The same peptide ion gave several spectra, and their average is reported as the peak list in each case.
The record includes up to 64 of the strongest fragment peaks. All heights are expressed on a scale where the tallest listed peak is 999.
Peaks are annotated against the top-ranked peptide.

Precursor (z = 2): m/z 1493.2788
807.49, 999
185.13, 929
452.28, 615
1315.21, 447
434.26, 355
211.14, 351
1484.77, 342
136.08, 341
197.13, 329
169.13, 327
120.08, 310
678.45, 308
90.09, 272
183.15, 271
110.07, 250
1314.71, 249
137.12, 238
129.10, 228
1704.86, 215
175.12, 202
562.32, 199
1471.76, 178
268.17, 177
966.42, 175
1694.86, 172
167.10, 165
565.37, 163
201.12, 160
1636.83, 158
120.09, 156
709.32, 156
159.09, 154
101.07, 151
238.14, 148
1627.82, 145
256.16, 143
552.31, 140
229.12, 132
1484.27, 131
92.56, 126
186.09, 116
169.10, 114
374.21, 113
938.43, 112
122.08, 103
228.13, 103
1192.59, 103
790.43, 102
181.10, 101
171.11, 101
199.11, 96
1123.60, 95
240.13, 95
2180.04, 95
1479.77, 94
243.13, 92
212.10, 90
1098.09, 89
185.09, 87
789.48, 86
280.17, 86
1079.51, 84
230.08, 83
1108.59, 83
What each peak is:
ion	m/z
y1	185.13
y2	256.16
y4	452.28
y5	565.37
y6	678.45
y7	807.49
y10	1123.60
y23^2+	1314.71
b7	709.32
b9	966.42
b10	1079.51
b11	1192.59
y7-H2O	789.48
a2	101.07
a9	938.43
precursor-H2O^2+	1484.27
precursor-NH3^2+	1484.77
int(PVA)	268.17
y23^2+ M+1	1315.21
Best candidate: AGNDANR[+10.0083]QELLTTLQNLSNDELLPVAR[+10.0083] (prob. 90%)
Formula: C112[13C]12H209N31[15N]8O45 | Calculated monoisotopic mass: 2984.5430 Da | Explained intensity: 42% | Backbone bonds with an ion: 12 of 26 | Source protein: Phosphoenolpyruvate carboxylase (ppc, P00864) | Protein positions: 47-73 | Organism: Escherichia coli | Residues whose order the peaks leave open: A1-D4, A5-R7, Q8-E9, T12-L17, S18-D20, P24-V25

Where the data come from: The sample was prepared from Escherichia coli. Peptide fragmentation: HCD.